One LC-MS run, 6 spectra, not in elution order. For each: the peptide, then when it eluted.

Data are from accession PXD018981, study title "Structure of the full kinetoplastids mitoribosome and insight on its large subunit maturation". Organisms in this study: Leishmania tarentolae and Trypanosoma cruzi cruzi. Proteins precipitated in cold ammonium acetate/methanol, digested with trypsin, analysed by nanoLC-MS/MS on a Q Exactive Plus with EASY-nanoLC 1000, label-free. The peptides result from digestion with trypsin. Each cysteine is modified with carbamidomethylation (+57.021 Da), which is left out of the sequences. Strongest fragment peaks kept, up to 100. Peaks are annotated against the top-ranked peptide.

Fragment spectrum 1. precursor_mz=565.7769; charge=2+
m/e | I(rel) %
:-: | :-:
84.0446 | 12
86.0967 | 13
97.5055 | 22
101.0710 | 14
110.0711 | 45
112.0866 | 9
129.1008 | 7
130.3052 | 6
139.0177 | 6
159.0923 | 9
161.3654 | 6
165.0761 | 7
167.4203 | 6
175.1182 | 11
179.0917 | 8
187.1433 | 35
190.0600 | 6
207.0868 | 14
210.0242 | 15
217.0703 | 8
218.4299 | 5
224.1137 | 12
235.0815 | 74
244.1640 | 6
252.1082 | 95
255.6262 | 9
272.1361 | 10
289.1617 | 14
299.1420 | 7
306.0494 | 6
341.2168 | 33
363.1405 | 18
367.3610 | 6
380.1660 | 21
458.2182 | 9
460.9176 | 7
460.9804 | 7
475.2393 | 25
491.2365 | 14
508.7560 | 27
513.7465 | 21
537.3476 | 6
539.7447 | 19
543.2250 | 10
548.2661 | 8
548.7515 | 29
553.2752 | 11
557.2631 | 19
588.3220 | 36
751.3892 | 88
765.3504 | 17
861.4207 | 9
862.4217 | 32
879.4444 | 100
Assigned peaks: 175.12 = y1 +R; 289.16 = y3 +GG; 475.24 = y4 +W; 588.32 = y5 +L; 751.39 = y6 +Y; 879.44 = y7 +Q; 508.76 = y8++ +H; 252.11 = b2 +NH; 380.17 = b3 +Q; 543.23 = b4 +Y; 272.14 = y3-NH3; 862.42 = y7-NH3; 235.08 = b2-NH3; 363.14 = b3-NH3; 224.11 = a2; 557.26 = parent-NH3++; 84.04 = Imm-Q-NH3; 86.10 = Imm-L/I; 101.07 = Imm-Q; 110.07 = Imm-H; 112.09 = Imm-R-NH3; 159.09 = Imm-W
Possible sequences:
1. NHQYLWGGR - firm, 99%
Eluted at 64.2 min

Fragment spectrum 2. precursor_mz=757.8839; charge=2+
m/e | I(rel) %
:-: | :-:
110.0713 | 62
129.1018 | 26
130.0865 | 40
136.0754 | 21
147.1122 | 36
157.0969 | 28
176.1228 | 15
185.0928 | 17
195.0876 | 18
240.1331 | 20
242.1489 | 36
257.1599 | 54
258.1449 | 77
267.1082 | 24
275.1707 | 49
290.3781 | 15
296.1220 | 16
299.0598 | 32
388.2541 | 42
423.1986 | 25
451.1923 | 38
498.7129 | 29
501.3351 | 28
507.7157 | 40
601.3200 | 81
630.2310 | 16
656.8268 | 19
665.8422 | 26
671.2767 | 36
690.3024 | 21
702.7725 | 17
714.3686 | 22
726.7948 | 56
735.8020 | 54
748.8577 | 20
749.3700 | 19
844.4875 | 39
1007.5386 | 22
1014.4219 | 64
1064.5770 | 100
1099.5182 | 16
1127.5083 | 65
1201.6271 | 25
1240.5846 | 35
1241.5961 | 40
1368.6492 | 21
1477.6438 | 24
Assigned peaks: 147.11 = y1 +K; 275.17 = y2 +Q; 388.25 = y3 +L; 501.34 = y4 +L; 844.49 = y7 +SQQ; 1007.54 = y8 +Y; 1064.58 = y9 +G; 1201.63 = y10 +H; 601.32 = y10++; 665.84 = y11++ +E; 714.37 = y12++ +P; 185.09 = b2 +SP; 451.19 = b4 +EH; 671.28 = b6 +GY; 1014.42 = b9 +SQQ; 507.72 = b9++; 1127.51 = b10 +L; 1240.58 = b11 +L; 1368.65 = b12 +Q; 129.10 = y1-H2O; 130.09 = y1-NH3; 257.16 = y2-H2O; 258.14 = y2-NH3; 656.83 = y11-H2O++; 296.12 = b3-H2O; 498.71 = b9-H2O++; 157.10 = a2; 423.20 = a4; 1099.52 = a10; 749.37 = parent-NH3++; 195.09 = internal HG; 242.15 = internal QL; 267.11 = internal EH; 110.07 = Imm-H; 136.08 = Imm-Y; 1241.60 = b11 isotope
Possible sequences:
1. SPEHGYSQQLLQK - firm, 99%
Eluted at 57.4 min

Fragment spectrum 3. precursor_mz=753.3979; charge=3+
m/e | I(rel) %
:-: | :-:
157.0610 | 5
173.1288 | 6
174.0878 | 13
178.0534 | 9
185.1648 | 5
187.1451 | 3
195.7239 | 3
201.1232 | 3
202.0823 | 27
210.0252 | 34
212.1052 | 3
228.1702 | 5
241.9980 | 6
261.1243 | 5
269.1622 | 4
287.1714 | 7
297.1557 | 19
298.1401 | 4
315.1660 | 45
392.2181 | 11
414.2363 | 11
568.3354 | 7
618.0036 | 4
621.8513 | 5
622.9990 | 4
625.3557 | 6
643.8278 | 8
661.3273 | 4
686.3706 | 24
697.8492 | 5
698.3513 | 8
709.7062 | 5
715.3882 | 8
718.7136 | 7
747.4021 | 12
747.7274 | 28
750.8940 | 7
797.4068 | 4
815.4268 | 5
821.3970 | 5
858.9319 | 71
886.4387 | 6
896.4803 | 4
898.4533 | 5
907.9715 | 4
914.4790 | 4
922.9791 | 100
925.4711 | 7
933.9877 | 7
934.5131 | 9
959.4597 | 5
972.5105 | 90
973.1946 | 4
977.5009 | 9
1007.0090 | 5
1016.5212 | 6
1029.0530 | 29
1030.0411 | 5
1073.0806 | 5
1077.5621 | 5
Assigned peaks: 392.22 = y3 +PYL; 621.85 = y11++; 686.37 = y12++ +E; 750.89 = y13++ +E; 858.93 = y15++ +SE; 922.98 = y16++ +K; 972.51 = y17++ +V; 1029.05 = y18++ +L; 715.39 = y19+++ +S; 202.08 = b2 +NS; 315.17 = b3 +L; 414.24 = b4 +V; 933.99 = b17++; 297.16 = b3-H2O; 298.14 = b3-NH3; 925.47 = b17-NH3++; 174.09 = a2; 287.17 = a3; 747.73 = parent-NH3+++; 173.13 = internal SL-CO; 201.12 = internal SL; 228.17 = internal VK; 261.12 = internal PY
Possible sequences:
1. NSLVKSEEERAAERPVAPYL - firm, 99%
Eluted at 96.6 min

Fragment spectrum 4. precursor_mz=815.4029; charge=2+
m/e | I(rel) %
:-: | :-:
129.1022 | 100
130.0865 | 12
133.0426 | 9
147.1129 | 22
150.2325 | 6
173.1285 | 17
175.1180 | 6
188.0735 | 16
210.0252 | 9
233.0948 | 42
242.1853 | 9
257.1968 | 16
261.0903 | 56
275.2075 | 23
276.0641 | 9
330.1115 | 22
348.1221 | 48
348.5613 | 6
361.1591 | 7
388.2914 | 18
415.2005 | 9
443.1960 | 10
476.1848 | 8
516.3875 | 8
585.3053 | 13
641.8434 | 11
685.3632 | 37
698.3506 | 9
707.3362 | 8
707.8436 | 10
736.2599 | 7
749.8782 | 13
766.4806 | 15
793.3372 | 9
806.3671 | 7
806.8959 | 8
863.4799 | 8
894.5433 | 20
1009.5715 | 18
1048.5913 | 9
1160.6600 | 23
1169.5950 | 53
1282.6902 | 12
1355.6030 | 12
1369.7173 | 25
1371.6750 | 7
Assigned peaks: 147.11 = y1 +K; 275.21 = y2 +K; 388.29 = y3 +L; 516.39 = y4 +K; 766.48 = y6 +SY; 894.54 = y7 +Q; 1009.57 = y8 +D; 1169.60 = y9 +C; 585.31 = y9++; 1282.69 = y10 +L; 641.84 = y10++; 1369.72 = y11 +S; 685.36 = y11++; 749.88 = y12++ +E; 261.09 = b2 +ME; 348.12 = b3 +S; 736.26 = b6 +LCD; 1355.60 = b11; 129.10 = y1-H2O; 130.09 = y1-NH3; 257.20 = y2-H2O; 330.11 = b3-H2O; 443.20 = b4-H2O; 233.09 = a2; 806.90 = parent-NH3++; 242.19 = internal KL; 276.06 = internal CD; 476.18 = internal SLCD; 133.04 = Imm-C(cam)
Possible sequences:
1. MESLCDQSYKLKK - firm, 99%
Eluted at 59.0 min

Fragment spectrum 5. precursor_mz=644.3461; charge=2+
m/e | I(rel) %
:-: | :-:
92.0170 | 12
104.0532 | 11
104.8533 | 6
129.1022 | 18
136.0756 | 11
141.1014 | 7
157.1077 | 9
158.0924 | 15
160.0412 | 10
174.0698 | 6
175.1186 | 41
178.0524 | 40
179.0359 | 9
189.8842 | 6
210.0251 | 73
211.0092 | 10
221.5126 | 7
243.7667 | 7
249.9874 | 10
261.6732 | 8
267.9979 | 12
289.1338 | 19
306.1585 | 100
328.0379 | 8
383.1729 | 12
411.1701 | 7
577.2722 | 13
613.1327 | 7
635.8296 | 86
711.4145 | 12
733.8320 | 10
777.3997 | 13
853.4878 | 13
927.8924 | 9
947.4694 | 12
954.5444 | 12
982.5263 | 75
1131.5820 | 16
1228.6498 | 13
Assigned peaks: 175.12 = y1 +R; 306.16 = y2 +M; 577.27 = y5 +AAE; 1131.58 = y10; 711.41 = b6; 853.49 = b8 +AA; 982.53 = b9 +E; 157.11 = y1-H2O; 158.09 = y1-NH3; 289.13 = y2-NH3; 635.83 = parent-NH3++; 104.05 = Imm-M
Possible sequences:
1. RALLQEAAEMR - firm, 99%
Eluted at 76.2 min

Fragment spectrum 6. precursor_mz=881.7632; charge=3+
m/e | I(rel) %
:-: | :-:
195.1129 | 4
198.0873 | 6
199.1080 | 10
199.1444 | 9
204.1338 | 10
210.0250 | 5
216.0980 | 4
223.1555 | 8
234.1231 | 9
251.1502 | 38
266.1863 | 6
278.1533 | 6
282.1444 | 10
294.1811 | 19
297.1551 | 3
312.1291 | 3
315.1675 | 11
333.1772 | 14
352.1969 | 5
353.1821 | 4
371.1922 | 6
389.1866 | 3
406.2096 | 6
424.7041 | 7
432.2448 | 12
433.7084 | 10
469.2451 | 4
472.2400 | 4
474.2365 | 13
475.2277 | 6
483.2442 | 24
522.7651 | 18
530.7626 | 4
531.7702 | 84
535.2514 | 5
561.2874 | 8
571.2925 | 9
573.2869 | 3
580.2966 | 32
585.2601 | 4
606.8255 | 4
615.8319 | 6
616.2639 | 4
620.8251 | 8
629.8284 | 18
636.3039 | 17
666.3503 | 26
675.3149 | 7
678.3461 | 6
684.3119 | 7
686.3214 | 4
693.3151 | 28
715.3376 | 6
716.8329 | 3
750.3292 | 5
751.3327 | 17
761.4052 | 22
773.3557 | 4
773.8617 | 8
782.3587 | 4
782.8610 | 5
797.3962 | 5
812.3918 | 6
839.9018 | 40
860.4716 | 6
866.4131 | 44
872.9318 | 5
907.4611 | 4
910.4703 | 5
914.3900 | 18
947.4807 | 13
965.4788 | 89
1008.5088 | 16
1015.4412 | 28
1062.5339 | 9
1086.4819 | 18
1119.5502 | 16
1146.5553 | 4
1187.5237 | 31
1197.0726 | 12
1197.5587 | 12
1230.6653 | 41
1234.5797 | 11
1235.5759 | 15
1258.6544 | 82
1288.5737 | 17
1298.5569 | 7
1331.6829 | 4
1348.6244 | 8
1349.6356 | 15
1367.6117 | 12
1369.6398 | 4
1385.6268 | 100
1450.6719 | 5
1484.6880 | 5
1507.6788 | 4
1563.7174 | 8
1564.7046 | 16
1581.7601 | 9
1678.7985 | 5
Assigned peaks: 278.15 = y2 +MK; 406.21 = y3 +Q; 535.25 = y4 +E; 636.30 = y5 +T; 751.33 = y6 +D; 914.39 = y7 +Y; 1015.44 = y8 +T; 1086.48 = y9 +A; 1187.52 = y10 +T; 1288.57 = y11 +T; 1385.63 = y12 +P; 693.32 = y12++; 1484.69 = y13 +V; 1581.76 = y14 +P; 1678.80 = y15 +P; 839.90 = y15++; 1146.56 = y21++; 1197.07 = y22++ +T; 251.15 = b2 +LH; 352.20 = b3 +T; 866.41 = b8; 433.71 = b8++; 965.48 = b9 +V; 483.24 = b9++; 1062.53 = b10 +P; 531.77 = b10++; 580.30 = b11++ +P; 1258.65 = b12 +V; 629.83 = b12++; 1119.55 = b21++; 389.19 = y3-NH3; 585.26 = y10-H2O++; 1367.61 = y12-H2O; 684.31 = y12-H2O++; 1563.72 = y14-H2O; 1564.70 = y14-NH3; 782.86 = y14-NH3++; 424.70 = b8-H2O++; 947.48 = b9-H2O; 474.24 = b9-H2O++; 522.77 = b10-H2O++; 571.29 = b11-H2O++; 620.83 = b12-H2O++; 223.16 = a2; 1230.67 = a12; 195.11 = internal PP; 199.11 = internal PT; 294.18 = internal VPP; 371.19 = internal PTTA; 472.24 = internal PTTAT
Possible sequences:
1. LHTAGRDDVPPVPTTATYDTEQMK - firm, 99%
Eluted at 83.6 min